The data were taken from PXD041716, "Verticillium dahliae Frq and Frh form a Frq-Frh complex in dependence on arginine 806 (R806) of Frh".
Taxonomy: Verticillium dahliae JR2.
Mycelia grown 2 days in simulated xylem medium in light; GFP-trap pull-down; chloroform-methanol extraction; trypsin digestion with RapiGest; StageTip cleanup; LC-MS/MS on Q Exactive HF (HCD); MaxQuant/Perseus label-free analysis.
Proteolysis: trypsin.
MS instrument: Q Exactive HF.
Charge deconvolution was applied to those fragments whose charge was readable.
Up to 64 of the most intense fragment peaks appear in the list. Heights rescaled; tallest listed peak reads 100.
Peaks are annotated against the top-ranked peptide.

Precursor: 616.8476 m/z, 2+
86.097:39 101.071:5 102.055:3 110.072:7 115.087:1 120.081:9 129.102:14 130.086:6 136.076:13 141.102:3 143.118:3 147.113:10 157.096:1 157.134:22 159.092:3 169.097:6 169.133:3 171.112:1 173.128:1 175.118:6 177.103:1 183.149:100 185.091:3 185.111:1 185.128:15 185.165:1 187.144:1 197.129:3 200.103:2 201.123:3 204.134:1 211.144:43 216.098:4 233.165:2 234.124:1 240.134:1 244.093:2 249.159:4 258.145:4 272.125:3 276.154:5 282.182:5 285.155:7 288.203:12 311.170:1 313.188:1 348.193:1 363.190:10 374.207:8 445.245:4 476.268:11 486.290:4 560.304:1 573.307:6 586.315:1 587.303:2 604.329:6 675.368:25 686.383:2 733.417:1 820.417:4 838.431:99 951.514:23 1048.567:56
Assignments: 147.11 y1 +K, 276.15 y2 +E, 363.19 y3 +S, 476.27 y4 +L, 604.33 y5 +Q, 675.37 y6 +A, 838.43 y7 +Y, 951.51 y8 +I, 1048.57 y9 +P, 560.30 y10++ +A, 185.13 b2 +IA, 282.18 b3 +P, 129.10 y1-H2O, 130.09 y1-NH3, 258.15 y2-H2O, 586.32 y5-H2O, 587.30 y5-NH3, 820.42 y7-H2O, 157.13 a2, 141.10 internal AP-CO, 169.10 internal AP, 173.13 internal LS-CO, 183.15 internal PI-CO, 200.10 internal AQ, 201.12 internal LS, 211.14 internal PI, 313.19 internal AQL, 348.19 internal IYA, 374.21 internal PIY, 445.25 internal APIY, 573.31 internal PIYAQ, 686.38 internal PIYAQL, 86.10 immonium L/I, 101.07 immonium Q, 102.06 immonium E, 136.08 immonium Y
Match: IAPIYAQLSEK (confidence 99%)
Matched intensity: 86%; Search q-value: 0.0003; Source protein: Thioredoxin domain-containing protein (BJF96_g6890, A0A2J8CVA9); Observed mass: 1231.681 Da; Cleavage: one end was not made by the enzyme; Residues whose order the peaks leave open: none